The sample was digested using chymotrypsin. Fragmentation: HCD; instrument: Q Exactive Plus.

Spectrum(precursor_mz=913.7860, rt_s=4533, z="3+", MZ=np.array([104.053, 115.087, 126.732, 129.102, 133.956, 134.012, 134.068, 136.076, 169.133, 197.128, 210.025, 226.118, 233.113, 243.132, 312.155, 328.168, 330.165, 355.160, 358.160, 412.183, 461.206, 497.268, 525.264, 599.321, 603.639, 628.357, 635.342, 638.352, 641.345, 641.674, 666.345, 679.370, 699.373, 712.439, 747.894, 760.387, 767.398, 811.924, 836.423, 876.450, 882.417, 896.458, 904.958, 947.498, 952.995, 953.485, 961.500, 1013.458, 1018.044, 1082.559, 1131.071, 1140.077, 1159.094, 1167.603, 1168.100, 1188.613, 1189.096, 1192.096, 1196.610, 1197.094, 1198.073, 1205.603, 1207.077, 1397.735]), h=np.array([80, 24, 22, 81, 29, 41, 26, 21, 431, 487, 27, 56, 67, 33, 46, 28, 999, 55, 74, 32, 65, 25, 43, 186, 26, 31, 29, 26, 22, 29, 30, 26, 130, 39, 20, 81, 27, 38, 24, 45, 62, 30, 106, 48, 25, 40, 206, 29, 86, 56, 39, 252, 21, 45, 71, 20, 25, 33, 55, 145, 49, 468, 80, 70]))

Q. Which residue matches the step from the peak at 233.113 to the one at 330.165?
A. Subtraction gives 97.052, which matches the residue mass of proline (P) (97.053).

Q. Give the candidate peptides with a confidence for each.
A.
* VKKDQLGKNEEGAPQEGILEDMPVD, confident, 99%

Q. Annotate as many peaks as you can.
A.
ion	m/z
imm M	104.053
internal PV-CO	169.133
internal PV	197.128
internal PQ	226.118
y2	233.113
internal LE	243.132
y3-H2O	312.155
internal MPV	328.168
y3	330.165
internal PQE	355.160
internal LED	358.160
internal PQEG	412.183
y4	461.206
internal PQEGI	525.264
b11 2+	635.342
internal PQEGIL	638.352
b13 2+	699.373
b6	712.439
b14 2+	747.894
b15 2+	811.924
b16 2+	876.450
b17 2+	904.958
b18-NH3 2+	952.995
b18 2+	961.500
b19 2+	1018.044
b20 2+	1082.559
b21-H2O 2+	1131.071
b21 2+	1140.077
b22-NH3 2+	1197.094
b22 2+	1205.603
b13	1397.735

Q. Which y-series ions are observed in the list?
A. y2, y3 and y4.

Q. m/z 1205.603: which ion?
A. m/z 1205.603 is due to b22 2+, that is, the first 22 residues (VKKDQLGKNEEGAPQEGILEDM), charge 2+.